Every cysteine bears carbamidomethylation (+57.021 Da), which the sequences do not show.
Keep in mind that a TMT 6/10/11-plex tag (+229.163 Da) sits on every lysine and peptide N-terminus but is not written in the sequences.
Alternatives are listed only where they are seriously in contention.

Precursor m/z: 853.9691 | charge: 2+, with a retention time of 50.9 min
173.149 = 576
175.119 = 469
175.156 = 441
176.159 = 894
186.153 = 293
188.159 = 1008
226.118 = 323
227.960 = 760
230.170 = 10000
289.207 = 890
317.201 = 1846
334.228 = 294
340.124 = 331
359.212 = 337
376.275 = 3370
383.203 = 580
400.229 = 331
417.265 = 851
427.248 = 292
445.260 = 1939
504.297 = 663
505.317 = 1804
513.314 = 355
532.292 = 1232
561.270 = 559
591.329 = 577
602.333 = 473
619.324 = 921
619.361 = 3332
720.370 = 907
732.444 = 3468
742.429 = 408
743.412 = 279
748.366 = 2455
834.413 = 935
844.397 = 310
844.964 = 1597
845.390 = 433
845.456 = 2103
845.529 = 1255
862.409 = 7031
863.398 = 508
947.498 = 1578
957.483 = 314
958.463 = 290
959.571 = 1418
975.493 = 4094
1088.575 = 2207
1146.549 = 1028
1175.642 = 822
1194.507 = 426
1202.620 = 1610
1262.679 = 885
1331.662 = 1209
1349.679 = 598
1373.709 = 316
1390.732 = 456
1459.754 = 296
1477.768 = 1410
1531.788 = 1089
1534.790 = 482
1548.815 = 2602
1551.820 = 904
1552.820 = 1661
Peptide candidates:
1) SQSSENILNEK | 0.99
Formula: C66[13C]8H125N17[15N]2O26
Precursor mass error: -0.9 ppm
Intensity explained: 77%
Backbone bonds with an ion: 10 of 10
Source protein: Kinesin-like protein (pav, Q8SXT9)
Taxon: Drosophila melanogaster
Peak labels: [(230.170, "intact tag"), (289.207, "a1"), (317.201, "b1"), (376.275, "y1"), (417.265, "a2"), (427.248, "b2-H2O"), (445.260, "b2"), (504.297, "a3"), (505.317, "y2"), (532.292, "b3"), (591.329, "a4"), (602.333, "y3-NH3"), (619.324, "b4"), (619.361, "y3"), (720.370, "a5"), (732.444, "y4"), (748.366, "b5"), (834.413, "a6"), (844.397, "b6-H2O"), (844.964, "parent-H2O 2+"), (845.390, "b6-NH3"), (845.456, "parent-NH3 2+"), (845.529, "y5"), (862.409, "b6"), (947.498, "a7"), (957.483, "b7-H2O"), (958.463, "b7-NH3"), (959.571, "y6"), (975.493, "b7"), (1088.575, "b8"), (1175.642, "y8"), (1202.620, "b9"), (1262.679, "y9"), (1331.662, "b10"), (1373.709, "y10-NH3"), (1390.732, "y10")]

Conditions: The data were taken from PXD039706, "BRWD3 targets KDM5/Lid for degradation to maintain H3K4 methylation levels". The sample derives from Drosophila melanogaster. The study asks how the Cul4-DDB1 substrate receptor BRWD3 controls H3K4 methylation in Drosophila. Anti-HA immunoprecipitates from embryos expressing BRWD3-HA and from Oregon-R control embryos (three biological replicates each) were TMT-labelled, pooled and analysed together to find BRWD3 interactors. Conditions of this sample: material: embryos; time: 18-24 h after egg laying; extract: anti-HA immunoprecipitation; mixed conditions: BRWD3-HA IP and Oregon-R control IP, 3 replicates each. The digesting enzyme was trypsin. Which instrument and fragmentation? Orbitrap Fusion and HCD.